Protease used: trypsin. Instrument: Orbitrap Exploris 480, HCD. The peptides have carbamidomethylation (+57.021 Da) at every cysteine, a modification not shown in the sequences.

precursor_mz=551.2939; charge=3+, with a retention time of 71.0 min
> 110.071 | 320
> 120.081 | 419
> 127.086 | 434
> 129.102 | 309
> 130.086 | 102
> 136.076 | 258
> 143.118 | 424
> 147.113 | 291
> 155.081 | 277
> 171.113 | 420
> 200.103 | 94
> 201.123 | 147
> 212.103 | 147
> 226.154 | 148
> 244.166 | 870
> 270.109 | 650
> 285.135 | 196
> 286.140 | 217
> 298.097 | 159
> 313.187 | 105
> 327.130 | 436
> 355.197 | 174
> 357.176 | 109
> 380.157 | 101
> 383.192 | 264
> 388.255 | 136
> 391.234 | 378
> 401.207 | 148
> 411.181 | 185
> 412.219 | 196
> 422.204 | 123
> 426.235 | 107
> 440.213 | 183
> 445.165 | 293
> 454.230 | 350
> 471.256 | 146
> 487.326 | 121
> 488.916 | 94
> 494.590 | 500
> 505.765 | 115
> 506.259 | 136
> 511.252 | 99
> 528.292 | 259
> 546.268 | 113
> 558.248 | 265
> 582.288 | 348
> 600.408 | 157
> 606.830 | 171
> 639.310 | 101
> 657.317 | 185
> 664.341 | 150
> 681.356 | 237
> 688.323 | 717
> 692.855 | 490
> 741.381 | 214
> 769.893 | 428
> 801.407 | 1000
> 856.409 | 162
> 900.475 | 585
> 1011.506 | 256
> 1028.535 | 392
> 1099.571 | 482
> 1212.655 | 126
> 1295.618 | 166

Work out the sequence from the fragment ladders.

The precursor m/z of 551.2939 at charge 3+ translates to a neutral mass of 1650.860 Da.

Starting from water plus a proton (19.018), the y series reads from the C-terminus:
y1 147.113: +128.095 = K
y2 244.166: +97.053 = P
y3 391.234: +147.068 = F
y4 528.292: +137.058 = H
y5 688.323: +160.031 = C(+57.02)
y6 801.407: +113.084 = L/I
y7 900.475: +99.068 = V
y8 1028.535: +128.060 = Q
y9 1099.571: +71.036 = A
y10 1212.655: +113.084 = L/I
Whole peptide (MH+) minus the last y ion: 439.21 = a stretch of undetermined residues

The b series goes from the N-terminus, and its starting value is a proton (1.007):
b2 171.113: +170.106 = maybe A + V, or G + L/I; order not shown
b 440.213: +269.100 = a stretch of undetermined residues

Sequence with mass gaps: (170.106 Da)(269.100 Da)LAQVLCHFPK. I and L are not distinguished.

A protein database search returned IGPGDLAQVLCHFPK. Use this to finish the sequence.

- IG: calculated 170.106, observed 170.106
- PGD: calculated 269.101, observed 269.100
Whole peptide: calculated 1650.855 Da, measured 1650.860.

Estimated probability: 0.99
Peaks accounted for: 147.113: y1 | 244.166: y2 | 391.234: y3 | 528.292: y4 | 688.323: y5 | 801.407: y6 | 401.207: y6^2 | 900.475: y7 | 1028.535: y8 | 1099.571: y9 | 1212.655: y10 | 606.830: y10^2 | 664.341: y11^2 | 692.855: y12^2 | 741.381: y13^2 | 494.590: y13^3 | 769.893: y14^2 | 171.113: b2 | 440.213: b5 | 129.102: y1-18 | 130.086: y1-17 | 226.154: y2-18 | 1011.506: y8-17 | 506.259: y8-17^2 | 422.204: b5-18 | 143.118: a2 | 412.219: a5 | 127.086: GP-28 internal | 155.081: GP internal | 200.103: AQ internal | 212.103: GPG internal | 270.109: PGD internal | 285.135: HF internal | 286.140: GDL internal | 298.097: CH internal | 313.187: LAQ internal | 327.130: GPGD internal | 357.176: GDLA internal | 383.192: PGDL internal | 411.181: LCH internal | 445.165: CHF internal | 454.230: PGDLA internal | 558.248: LCHF internal | 582.288: PGDLAQ internal | 110.071: imm(H) | 120.081: imm(F)